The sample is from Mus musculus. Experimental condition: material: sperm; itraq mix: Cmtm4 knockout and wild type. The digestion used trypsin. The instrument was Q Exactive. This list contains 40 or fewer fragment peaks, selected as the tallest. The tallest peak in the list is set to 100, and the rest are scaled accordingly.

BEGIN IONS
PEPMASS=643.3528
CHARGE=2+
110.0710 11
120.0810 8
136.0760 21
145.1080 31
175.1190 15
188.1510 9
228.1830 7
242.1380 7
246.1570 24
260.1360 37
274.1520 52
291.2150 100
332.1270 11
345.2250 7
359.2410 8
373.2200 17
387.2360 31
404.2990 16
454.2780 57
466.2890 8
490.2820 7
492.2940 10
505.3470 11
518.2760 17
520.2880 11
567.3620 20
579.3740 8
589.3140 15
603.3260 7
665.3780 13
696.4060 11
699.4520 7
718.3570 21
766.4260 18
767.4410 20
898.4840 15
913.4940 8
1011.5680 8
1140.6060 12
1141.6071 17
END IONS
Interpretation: [iTRAQ4plex]-DLFTC[Carbamidomethyl]TIK[iTRAQ4plex]
Certainty: secure, 99%
Modified residues: an iTRAQ 4-plex tag on the N-terminus, carbamidomethylation on C5 and an iTRAQ 4-plex tag on K8 | Molecular formula: C52[13C]6H96N12[15N]2O16S | Bonds covered: 7 of 7 | From protein: Cullin-associated NEDD8-dissociated protein 1 (Cand1, Q6ZQ38) | Species: Mus musculus | Measured neutral mass: 1284.691 Da
Annotated peaks: Imm-F (120.0810); whole tag (145.1080); b1+ (260.1360); y1+ (291.2150); a2+ (345.2250); b2+ (373.2200); y2+ (404.2990); a3+ (492.2940); y3+ (505.3470); b3+ (520.2880); b4-H2O+ (603.3260); y4+ (665.3780); y5+ (766.4260); y6+ (913.4940)